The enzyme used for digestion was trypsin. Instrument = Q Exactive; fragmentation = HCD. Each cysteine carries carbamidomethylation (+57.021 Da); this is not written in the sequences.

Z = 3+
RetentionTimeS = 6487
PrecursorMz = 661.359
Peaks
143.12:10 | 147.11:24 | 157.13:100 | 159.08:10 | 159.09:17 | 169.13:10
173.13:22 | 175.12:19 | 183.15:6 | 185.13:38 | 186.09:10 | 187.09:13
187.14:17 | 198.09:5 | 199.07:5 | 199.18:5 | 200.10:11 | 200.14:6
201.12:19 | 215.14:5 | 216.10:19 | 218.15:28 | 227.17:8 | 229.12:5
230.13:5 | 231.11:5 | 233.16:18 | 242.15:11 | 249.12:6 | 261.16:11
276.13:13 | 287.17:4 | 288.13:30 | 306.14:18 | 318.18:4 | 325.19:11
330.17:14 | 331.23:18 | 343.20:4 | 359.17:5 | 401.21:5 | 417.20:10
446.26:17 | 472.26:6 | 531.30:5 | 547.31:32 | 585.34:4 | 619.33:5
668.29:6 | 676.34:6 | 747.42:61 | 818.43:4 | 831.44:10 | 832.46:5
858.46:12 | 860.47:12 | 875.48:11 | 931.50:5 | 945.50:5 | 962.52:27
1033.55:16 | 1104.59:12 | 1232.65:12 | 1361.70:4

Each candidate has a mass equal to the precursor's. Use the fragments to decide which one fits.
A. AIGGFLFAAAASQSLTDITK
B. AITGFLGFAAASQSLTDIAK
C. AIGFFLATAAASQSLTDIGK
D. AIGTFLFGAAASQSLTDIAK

AIGTFLFGAAASQSLTDIAK, labeled D. Series b and y, matched ions: 3 for A, 12 for B, 3 for C and 14 for D.

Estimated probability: 0.99
Peak annotations:
157.13 → a2
747.42 → y7
185.13 → b2
547.31 → y5
288.13 → internal-GTF-H2O
218.15 → y2
962.52 → y9
147.11 → y1
216.10 → internal-SQ
201.12 → y2-NH3
306.14 → internal-GTF
233.16 → internal-FL-CO
331.23 → y3
446.26 → y4
187.14 → internal-LT-CO
1033.55 → y10
330.17 → internal-LTD
276.13 → internal-FGA
858.46 → y8-NH3
860.47 → b9-H2O
1104.59 → y11
1232.65 → y13
261.16 → internal-FL
200.10 → internal-GAA
242.15 → b3
875.48 → y8
325.19 → b4-H2O
159.08 → internal-GT
417.20 → internal-SLTD
249.12 → internal-TF
472.26 → b5-H2O
200.14 → y2-H2O
231.11 → internal-TF-H2O
229.12 → internal-DI
198.09 → internal-SQ-H2O
931.50 → b10-H2O
215.14 → internal-LT
343.20 → b4
585.34 → b6-H2O
1361.70 → y14-H2O
318.18 → internal-LFG